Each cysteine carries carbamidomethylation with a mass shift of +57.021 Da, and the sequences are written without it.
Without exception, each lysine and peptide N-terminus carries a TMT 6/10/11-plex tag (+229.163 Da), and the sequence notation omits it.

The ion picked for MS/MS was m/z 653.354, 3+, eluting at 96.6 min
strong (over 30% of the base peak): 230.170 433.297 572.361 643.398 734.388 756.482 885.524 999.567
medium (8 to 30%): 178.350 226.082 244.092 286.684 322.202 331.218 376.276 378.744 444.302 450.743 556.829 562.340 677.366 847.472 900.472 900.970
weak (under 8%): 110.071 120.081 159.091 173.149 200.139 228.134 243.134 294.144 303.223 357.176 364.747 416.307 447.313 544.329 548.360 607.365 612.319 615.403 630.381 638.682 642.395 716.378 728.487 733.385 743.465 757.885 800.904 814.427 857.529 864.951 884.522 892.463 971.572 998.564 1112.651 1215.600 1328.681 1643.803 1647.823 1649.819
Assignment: unassigned

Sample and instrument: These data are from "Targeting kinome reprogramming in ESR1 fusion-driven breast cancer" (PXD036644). The study covers Homo sapiens and Mus musculus. Recorded for this sample: material: patient-derived xenograft tumor; clinical group: ER-positive breast cancer; fraction: 05. The enzyme used for digestion was trypsin. The spectra come from LTQ Orbitrap, and fragmentation was by HCD.